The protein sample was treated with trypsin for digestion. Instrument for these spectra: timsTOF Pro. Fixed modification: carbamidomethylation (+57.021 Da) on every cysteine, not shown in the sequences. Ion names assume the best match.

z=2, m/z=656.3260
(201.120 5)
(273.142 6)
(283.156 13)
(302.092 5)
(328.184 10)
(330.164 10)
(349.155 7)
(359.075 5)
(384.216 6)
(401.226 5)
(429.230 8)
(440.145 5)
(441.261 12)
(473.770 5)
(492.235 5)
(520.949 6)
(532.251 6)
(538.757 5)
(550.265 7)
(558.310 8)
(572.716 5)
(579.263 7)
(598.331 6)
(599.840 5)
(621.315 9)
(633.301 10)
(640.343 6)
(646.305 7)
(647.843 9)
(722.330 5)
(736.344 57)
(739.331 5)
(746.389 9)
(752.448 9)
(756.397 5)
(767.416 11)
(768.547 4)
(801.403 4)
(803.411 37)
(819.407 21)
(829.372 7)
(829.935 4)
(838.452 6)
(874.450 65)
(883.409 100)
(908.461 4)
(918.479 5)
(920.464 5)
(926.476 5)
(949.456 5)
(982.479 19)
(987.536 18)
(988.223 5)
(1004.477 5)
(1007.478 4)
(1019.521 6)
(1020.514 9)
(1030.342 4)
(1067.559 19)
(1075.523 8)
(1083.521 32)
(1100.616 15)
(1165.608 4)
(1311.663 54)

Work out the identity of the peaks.
y4 (621.315), y5 +D (736.344), y6 +F (883.409), y7 +V (982.479), y8 +T (1083.521), b3 +EVT (330.164), b4 +V (429.230), y6-CH4SO (819.407), y7-CH4SO (918.479), y8-CH4SO (1019.521), a2 (201.120)

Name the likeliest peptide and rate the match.
EVTVFDWM[Oxidation]LR
P(correct): 0.90
Other possibilities: none close

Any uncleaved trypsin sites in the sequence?
Count: 0.

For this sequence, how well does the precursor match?
The calculated m/z equals 656.3237; accordingly, the error equals +3.5 ppm.

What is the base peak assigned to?
m/z 883.409 = y6; the last 6 residues (FDWMLR), charge 1+.

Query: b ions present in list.
b3 and b4.